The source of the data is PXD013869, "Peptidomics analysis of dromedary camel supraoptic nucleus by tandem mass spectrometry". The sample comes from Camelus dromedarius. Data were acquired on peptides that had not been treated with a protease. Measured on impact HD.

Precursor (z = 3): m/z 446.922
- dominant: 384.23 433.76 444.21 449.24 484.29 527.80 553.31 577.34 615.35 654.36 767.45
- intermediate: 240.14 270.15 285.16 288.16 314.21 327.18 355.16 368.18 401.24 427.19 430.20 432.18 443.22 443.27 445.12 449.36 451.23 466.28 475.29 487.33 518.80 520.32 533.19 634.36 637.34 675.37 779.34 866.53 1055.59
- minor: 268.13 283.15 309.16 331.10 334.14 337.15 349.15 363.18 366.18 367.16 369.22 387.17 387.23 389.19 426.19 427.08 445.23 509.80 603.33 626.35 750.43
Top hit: ANVSTVLTSKYR [99%]
Molecular formula: C58H99N17O19; Matched intensity: 58%; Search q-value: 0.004; Order not fixed by the main ion series: K10-R12
Assignments: 466.28 y3, 553.31 y4, 654.36 y5, 767.45 y6, 384.23 y6++, 866.53 y7, 433.76 y7++, 484.29 y8++, 527.80 y9++, 577.34 y10++, 634.36 y11++, 285.16 b3, 637.34 y5-NH3, 750.43 y6-NH3, 475.29 y8-H2O++, 518.80 y9-H2O++, 268.13 b3-NH3, 355.16 b4-NH3, 270.15 VST-H2O internal, 288.16 VST internal, 314.21 TVL internal, 387.23 VSTV internal, 401.24 STVL internal